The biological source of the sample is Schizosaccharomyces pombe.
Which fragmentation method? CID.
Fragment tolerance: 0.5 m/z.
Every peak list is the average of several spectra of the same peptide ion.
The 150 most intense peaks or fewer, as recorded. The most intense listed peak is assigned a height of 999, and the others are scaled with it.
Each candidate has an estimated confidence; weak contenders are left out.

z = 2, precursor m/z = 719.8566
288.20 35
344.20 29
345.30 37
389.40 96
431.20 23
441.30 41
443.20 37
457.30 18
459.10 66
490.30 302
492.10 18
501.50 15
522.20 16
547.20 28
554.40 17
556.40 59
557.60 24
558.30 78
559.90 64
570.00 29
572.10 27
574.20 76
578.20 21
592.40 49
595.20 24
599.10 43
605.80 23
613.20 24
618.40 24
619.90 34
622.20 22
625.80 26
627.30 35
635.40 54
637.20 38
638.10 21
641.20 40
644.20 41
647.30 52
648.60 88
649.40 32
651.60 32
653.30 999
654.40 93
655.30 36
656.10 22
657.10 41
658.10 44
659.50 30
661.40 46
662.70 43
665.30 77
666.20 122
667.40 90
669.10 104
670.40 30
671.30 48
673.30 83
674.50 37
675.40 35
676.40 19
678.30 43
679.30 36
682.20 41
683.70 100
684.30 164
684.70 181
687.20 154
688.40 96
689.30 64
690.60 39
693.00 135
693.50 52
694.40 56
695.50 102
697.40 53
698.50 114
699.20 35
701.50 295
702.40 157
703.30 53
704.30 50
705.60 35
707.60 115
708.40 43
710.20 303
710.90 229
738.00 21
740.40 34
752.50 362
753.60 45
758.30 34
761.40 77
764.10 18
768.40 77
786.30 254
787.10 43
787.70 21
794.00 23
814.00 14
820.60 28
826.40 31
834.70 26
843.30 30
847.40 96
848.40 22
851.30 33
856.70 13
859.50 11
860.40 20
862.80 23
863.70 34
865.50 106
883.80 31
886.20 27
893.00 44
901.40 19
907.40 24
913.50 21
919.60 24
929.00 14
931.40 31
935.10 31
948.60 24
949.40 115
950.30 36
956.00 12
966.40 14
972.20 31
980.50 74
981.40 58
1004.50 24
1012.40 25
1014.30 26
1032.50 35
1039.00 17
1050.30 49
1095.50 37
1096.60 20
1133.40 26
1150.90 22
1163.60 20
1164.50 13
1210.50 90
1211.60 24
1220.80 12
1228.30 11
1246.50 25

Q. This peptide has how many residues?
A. Number of residues: 12.

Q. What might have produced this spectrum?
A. LDDDDLVYTTIR (99%)

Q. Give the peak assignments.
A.
653.30 y5
752.50 y6
490.30 y4
786.30 b7
710.90 precursor-18^2
687.20 b6
949.40 b8
865.50 y7
389.40 y3
847.40 y7-18
654.40 y5 isotope
1210.50 y10
768.40 b7-18
574.20 b5
980.50 y8
459.10 b4
981.40 y8 isotope
753.60 y6 isotope
950.30 b8 isotope
1032.50 b9-18
288.20 y2
931.40 b8-18
344.20 b3
1211.60 y10 isotope
431.20 a4